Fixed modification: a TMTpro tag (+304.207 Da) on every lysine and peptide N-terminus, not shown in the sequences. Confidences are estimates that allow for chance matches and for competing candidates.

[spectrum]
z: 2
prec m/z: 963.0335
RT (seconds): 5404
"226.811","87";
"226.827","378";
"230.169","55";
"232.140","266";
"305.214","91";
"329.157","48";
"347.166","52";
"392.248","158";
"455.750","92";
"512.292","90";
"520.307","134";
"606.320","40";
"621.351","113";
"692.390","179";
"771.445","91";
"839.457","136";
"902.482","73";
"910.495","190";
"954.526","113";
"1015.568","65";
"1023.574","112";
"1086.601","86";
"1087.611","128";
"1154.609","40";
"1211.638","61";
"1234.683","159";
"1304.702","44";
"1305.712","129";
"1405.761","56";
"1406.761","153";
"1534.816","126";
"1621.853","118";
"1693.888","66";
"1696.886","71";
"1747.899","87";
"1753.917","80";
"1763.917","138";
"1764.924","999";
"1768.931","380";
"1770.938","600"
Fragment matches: 232.140 = y2, 771.445 = y8, 902.482 = y9, 1015.568 = y10, 1086.601 = y11, 1304.702 = y13, 1405.761 = y14, 392.248 = b1, 520.307 = b2, 621.351 = b3, 692.390 = b4, 839.457 = b5, 910.495 = b6, 1023.574 = b7, 1154.609 = b8, 1211.638 = b9, 329.157 = y3-NH3, 954.526 = parent-NH3(2+), 305.214 = whole tag
Candidate: SQTAFALMGLLAANGR, 99%
Mods: only the fixed ones
Formula: C78[13C]7H142N22[15N]2O24S
Monoisotopic mass: 1924.0525 Da
Share of listed intensity explained: 34%
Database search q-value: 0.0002
Neutral mass: 1924.052 Da

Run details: Proteolysis was carried out with trypsin. Which instrument? Orbitrap Fusion Lumos.